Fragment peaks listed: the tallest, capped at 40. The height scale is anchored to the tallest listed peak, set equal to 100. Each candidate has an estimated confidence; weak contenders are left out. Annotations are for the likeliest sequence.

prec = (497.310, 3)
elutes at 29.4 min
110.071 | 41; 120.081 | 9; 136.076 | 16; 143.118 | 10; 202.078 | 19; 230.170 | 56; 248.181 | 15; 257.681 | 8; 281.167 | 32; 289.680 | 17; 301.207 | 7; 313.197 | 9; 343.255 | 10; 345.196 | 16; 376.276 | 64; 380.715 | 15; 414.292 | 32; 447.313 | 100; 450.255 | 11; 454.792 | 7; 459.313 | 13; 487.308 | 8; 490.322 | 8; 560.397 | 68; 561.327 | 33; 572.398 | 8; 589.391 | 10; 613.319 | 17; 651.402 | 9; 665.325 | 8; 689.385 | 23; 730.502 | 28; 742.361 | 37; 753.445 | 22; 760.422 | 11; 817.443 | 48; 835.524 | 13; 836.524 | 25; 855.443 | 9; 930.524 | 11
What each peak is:
376.276  y1
447.313  y2
560.397  y3
730.502  y5
301.207  b1
414.292  b2
561.327  b3
689.385  b4
760.422  b5
817.443  b6
930.524  b7
753.445  b6-CH4SO
230.170  tag ion
Call: (+229.16)-ALM(+15.99)QAGIIAK(+229.16) (0.99)
Monoisotopic mass: 1488.9104 Da | Matched intensity: 56% | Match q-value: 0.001 | Neutral mass: 1488.908 Da | Order not fixed by the main ion series: none

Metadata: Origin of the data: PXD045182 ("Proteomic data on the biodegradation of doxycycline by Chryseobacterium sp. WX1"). The sample was obtained from Chryseobacterium sp. P567. Experimental condition: strain: WX1; material: cells; time: 24 h; medium: doxycycline degradation medium. For digestion, trypsin was used. Mass spectrometer: Orbitrap Exploris 480. Fragmentation method: HCD.